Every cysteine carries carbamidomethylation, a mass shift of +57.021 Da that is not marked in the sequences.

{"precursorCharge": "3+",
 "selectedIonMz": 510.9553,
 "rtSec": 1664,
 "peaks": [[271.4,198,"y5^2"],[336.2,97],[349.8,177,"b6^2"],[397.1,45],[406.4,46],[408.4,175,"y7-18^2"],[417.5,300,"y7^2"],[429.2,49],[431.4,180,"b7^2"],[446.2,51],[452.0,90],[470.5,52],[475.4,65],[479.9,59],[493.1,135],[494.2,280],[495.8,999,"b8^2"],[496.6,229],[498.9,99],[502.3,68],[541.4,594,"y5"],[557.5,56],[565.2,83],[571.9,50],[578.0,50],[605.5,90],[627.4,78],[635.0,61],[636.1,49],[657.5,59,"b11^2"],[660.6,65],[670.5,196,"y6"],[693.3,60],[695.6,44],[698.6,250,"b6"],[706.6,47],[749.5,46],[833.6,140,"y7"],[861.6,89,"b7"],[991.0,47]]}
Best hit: VRLEAEYEPILAK
Confidence: good
Other contenders: none
Molecular formula: C70H115N17O21
Calculated monoisotopic mass: 1529.8453 Da
Mass error: -0.8 ppm
Order taken from the database: V1-E6, P9-L11, A12-K13

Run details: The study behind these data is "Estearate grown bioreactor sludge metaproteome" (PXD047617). Proteins separated by SDS-PAGE (NuPAGE Bis-Tris), 12 gel fractions per sample, in-gel trypsin digestion; nanoLC (Ultimate 3000) coupled to LTQ-Orbitrap MS/MS. Recorded for this sample: organism: bioreactor sludge metagenome; material: anaerobic bioreactor sludge; extract: SDS-PAGE gel fraction, trypsin digest; method: nanoLC-MS/MS, LTQ-Orbitrap. The proteins had been digested by trypsin. For these spectra the fragmentation method was CID. Expect fragment mass errors of up to 0.5 m/z.